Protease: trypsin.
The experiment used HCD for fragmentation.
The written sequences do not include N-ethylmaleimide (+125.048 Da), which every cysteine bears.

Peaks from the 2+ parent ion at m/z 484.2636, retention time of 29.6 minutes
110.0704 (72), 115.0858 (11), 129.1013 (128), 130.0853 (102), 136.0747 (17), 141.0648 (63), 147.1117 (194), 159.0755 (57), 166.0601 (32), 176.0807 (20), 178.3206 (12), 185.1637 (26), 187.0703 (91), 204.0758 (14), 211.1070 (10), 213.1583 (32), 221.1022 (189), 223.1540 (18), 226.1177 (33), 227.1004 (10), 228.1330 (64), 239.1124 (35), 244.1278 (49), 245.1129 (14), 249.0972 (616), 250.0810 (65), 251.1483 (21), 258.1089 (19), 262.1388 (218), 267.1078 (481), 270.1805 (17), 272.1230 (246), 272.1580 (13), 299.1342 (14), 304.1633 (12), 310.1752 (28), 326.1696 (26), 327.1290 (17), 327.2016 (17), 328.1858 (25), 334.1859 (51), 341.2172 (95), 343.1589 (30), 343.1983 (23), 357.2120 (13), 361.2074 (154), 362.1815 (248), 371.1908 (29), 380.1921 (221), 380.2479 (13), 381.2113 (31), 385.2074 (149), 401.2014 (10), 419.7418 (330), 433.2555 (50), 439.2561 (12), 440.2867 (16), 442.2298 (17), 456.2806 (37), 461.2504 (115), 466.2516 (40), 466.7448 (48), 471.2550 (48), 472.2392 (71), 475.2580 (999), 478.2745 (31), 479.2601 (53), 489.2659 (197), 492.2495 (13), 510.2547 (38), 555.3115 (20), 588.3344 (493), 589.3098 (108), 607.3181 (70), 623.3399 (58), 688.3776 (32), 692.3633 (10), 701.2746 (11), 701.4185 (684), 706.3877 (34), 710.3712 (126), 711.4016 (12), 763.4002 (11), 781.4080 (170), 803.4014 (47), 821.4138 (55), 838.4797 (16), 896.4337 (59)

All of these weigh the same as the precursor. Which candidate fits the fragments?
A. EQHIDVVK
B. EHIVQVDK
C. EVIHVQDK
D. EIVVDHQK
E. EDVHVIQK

B, i.e. EHIVQVDK. The b and y ions that match come to 5 for A, 15 for B, 8 for C, 4 for D and 4 for E.

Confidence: 99%
Ions assigned:
mz,ion
110.0704,immonium H
129.1013,y1-H2O
130.0853,y1-NH3
147.1117,y1
185.1637,internal IV-CO
213.1583,internal IV
223.1540,internal HI-CO
228.1330,internal VQ
239.1124,a2
244.1278,y2-H2O
245.1129,y2-NH3
249.0972,b2-H2O
251.1483,internal HI
262.1388,y2
267.1078,b2
304.1633,b5^2
327.2016,internal VQV
341.2172,internal IVQ
343.1589,internal QVD
343.1983,y3-H2O
361.2074,y3
362.1815,b3-H2O
380.1921,b3
419.7418,y7^2
440.2867,internal IVQV
442.2298,internal VQVD
461.2504,b4-H2O
471.2550,y4-H2O
472.2392,y4-NH3
475.2580,p-H2O^2
478.2745,internal HIVQ
479.2601,b4
489.2659,y4
588.3344,y5
589.3098,b5-H2O
607.3181,b5
688.3776,b6-H2O
701.4185,y6
706.3877,b6
803.4014,b7-H2O
821.4138,b7
838.4797,y7